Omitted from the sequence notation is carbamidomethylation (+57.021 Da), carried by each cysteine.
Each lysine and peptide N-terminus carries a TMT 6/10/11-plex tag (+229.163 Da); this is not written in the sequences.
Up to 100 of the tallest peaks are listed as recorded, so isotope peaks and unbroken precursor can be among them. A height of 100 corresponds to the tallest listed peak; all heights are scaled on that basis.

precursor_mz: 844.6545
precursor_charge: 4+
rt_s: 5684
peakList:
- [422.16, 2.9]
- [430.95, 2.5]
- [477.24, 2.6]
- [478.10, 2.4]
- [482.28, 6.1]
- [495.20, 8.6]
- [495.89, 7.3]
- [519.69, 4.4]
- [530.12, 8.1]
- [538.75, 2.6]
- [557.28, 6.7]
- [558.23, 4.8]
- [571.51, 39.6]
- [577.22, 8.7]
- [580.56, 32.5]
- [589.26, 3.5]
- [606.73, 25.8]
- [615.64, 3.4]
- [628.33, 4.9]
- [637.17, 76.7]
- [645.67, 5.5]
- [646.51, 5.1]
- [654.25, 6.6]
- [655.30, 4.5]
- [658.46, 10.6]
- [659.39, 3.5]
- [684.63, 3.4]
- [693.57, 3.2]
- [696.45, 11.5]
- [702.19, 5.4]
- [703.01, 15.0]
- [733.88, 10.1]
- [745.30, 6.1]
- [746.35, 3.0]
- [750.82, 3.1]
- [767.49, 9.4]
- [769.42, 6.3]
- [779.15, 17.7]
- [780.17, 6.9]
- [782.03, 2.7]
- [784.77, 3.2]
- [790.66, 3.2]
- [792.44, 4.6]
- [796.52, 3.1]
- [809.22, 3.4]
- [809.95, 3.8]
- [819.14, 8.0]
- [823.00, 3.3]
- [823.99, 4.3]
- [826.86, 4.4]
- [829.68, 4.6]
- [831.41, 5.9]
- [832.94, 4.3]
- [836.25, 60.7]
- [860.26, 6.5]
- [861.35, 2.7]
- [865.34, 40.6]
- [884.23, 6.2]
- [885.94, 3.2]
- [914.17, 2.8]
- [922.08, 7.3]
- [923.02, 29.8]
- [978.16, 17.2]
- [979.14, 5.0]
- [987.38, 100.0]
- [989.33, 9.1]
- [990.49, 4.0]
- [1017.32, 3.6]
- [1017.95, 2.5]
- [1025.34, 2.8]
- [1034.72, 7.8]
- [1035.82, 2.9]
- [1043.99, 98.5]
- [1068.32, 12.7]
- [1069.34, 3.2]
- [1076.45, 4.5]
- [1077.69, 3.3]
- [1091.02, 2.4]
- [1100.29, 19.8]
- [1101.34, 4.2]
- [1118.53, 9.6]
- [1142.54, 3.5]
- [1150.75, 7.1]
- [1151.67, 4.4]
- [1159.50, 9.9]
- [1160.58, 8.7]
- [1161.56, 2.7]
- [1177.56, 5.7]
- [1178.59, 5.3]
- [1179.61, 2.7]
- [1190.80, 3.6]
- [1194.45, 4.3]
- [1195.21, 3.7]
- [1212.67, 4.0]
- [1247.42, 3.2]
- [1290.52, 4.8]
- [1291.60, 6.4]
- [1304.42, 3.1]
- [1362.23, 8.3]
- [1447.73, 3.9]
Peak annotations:
482.28	y4
654.25	y6 +GD
769.42	y7 +D
571.51	y11++
779.15	y15++
836.25	y16++ +N[+0.9840]
865.34	y17++ +G
577.22	y17+++
987.38	y19++ +ED
1100.29	y21++ +LI
733.88	y21+++
557.28	b3 +LTL
658.46	b4 +T
989.33	b7 +SDE
1076.45	b8 +S
1177.56	b9 +T
1118.53	b19++
1159.50	b9-H2O
978.16	y28+++ or y19-H2O++
659.39	b4 isotope
990.49	b7 isotope
1160.58	b9-H2O isotope
1178.59	b9 isotope
Peptide matches:
1) LTLTSDESTLIEDGN[+0.9840]GRSDGSLDDGDGIHR	70%
Neutral mass: 3374.589 Da

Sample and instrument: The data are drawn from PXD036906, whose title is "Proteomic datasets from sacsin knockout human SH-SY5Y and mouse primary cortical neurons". Sample species: Mus musculus. enzyme=trypsin. Fragmentation technique: CID. Fragment masses are of low resolution, good to about 0.5 m/z.